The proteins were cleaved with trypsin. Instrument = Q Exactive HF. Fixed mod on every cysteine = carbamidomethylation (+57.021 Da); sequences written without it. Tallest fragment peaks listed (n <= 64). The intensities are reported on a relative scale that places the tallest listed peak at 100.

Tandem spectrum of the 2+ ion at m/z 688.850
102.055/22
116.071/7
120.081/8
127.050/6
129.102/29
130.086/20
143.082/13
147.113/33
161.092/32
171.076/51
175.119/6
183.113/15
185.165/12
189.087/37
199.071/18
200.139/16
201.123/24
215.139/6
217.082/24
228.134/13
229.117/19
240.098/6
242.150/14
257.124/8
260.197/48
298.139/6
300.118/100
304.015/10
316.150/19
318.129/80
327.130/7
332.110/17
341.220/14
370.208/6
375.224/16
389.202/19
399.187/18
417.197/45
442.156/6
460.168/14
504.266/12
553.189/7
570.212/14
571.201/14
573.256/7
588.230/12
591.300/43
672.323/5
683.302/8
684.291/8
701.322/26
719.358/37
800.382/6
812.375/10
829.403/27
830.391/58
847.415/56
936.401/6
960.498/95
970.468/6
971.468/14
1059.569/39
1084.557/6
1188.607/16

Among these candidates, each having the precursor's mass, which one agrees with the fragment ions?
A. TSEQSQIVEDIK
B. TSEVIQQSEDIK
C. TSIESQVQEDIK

B, which is TSEVIQQSEDIK. Matched b and y ions per candidate: 8 for A, 13 for B and 6 for C.

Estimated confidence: 0.99
Annotation:
mz,ion
147.113,y1
260.197,y2
375.224,y3
504.266,y4
591.300,y5
719.358,y6
847.415,y7
960.498,y8
1059.569,y9
1188.607,y10
189.087,b2
318.129,b3
417.197,b4
129.102,y1-H2O
130.086,y1-NH3
829.403,y7-H2O
830.391,y7-NH3
171.076,b2-H2O
300.118,b3-H2O
399.187,b4-H2O
161.092,a2
389.202,a4
199.071,internal SE-H2O
201.123,internal EV-CO
217.082,internal SE
229.117,internal EV
242.150,internal IQ
257.124,internal QQ
298.139,internal SEV-H2O
316.150,internal SEV
332.110,internal SED
341.220,internal VIQ
370.208,internal IQQ
460.168,internal QSED
102.055,immonium E